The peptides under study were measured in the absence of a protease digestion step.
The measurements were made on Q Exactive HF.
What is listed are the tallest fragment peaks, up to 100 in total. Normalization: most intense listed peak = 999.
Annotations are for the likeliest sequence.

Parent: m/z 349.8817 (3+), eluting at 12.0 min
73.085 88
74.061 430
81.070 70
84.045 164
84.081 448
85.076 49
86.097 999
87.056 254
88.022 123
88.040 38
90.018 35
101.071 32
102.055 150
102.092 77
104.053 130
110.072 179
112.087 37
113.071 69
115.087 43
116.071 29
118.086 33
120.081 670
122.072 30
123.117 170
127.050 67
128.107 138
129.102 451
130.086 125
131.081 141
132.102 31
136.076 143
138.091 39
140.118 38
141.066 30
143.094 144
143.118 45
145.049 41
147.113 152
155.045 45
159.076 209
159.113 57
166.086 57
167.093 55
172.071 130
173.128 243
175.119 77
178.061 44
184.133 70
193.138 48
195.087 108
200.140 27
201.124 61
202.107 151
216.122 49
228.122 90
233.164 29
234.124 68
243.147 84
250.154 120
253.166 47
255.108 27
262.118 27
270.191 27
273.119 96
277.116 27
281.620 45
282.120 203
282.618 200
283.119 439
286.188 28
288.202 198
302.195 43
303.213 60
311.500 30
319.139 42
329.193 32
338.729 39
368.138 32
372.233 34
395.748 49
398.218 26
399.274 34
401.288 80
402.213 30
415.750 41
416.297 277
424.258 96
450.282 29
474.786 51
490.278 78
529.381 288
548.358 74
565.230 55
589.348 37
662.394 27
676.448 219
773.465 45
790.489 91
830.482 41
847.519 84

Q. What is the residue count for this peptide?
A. Residues: 9.

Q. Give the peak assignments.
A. [(147.11, "y1"), (74.06, "y1++"), (303.21, "y2"), (416.30, "y3"), (529.38, "y4"), (676.45, "y5"), (338.73, "y5++"), (790.49, "y6"), (395.75, "y6++"), (847.52, "y7"), (424.26, "y7++"), (474.79, "y8++"), (201.12, "b2"), (129.10, "y1-H2O"), (130.09, "y1-NH3"), (286.19, "y2-NH3"), (399.27, "y3-NH3"), (200.14, "y3-NH3++"), (773.47, "y6-NH3"), (830.48, "y7-NH3"), (415.75, "y7-NH3++"), (173.13, "a2"), (255.11, "internal TGN-H2O"), (273.12, "internal TGN"), (319.14, "internal GNF"), (84.08, "imm(K-NH3)"), (86.10, "imm(L/I)"), (87.06, "imm(N)"), (112.09, "imm(R-NH3)"), (120.08, "imm(F)")]

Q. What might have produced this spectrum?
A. VTGNFILRK (confident)

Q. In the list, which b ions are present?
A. b2.

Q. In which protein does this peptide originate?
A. F-box only protein 22 (FBXO22, Q8NEZ5), residues 369 to 377.

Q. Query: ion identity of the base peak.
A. m/z 86.097 is identified as imm(L/I), representing the immonium ion of leucine or isoleucine.